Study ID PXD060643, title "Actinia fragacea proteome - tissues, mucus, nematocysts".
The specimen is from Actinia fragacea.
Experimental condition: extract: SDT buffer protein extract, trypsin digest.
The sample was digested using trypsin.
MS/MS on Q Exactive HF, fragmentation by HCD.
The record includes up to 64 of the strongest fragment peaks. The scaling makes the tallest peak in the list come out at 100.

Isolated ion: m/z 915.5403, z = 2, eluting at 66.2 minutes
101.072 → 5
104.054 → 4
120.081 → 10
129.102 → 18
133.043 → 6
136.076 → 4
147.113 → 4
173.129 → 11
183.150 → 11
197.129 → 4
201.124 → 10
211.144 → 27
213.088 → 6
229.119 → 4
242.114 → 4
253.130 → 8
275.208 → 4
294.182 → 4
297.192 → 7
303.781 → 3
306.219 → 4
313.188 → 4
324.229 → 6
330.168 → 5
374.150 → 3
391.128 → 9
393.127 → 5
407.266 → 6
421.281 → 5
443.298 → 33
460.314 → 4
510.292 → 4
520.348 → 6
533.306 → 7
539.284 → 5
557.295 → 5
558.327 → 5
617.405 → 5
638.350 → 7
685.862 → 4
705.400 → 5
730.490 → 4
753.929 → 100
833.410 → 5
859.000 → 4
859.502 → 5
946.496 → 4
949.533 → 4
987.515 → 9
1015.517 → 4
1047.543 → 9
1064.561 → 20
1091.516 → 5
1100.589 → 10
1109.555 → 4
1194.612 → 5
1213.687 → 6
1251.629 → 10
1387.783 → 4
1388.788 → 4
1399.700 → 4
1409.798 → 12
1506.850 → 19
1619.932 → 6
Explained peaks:
m/z 147.113: y1
m/z 275.208: y2
m/z 443.298: y4
m/z 558.327: y5
m/z 987.515: y10
m/z 1100.589: y11
m/z 1213.687: y12
m/z 1409.798: y14
m/z 705.400: y14(2+)
m/z 1506.850: y15
m/z 753.929: y15(2+)
m/z 1619.932: y16
m/z 859.000: y17(2+)
m/z 211.144: b2
m/z 324.229: b3
m/z 421.281: b4
m/z 617.405: b6
m/z 730.490: b7
m/z 1387.783: b14
m/z 129.102: y1-H2O
m/z 306.219: b3-H2O
m/z 183.150: a2
m/z 173.129: internal-SL-CO
m/z 197.129: internal-PV
m/z 201.124: internal-SL
m/z 213.088: internal-DP
m/z 294.182: internal-PPV
m/z 297.192: internal-PAK
m/z 407.266: internal-LPPV
m/z 520.348: internal-PPVIL
m/z 859.502: y17(2+) iso1
m/z 1388.788: b14 iso1
Best match: LPLPPVILGSLGDDPAKK (prob. 0.99)
Modifications: none
Elemental formula: C85H144N20O24
Calculated monoisotopic mass: 1829.0662 Da
Precursor error: -0.1 ppm
Bonds covered: 11 of 17
Protein: Cytosolic non-specific dipeptidase-like isoform X1 (LOC116307316, A0A6P8J1E9)
Observed mass: 1829.066 Da
Order not fixed by the main ion series: P5-V6, G9-D13, P15-A16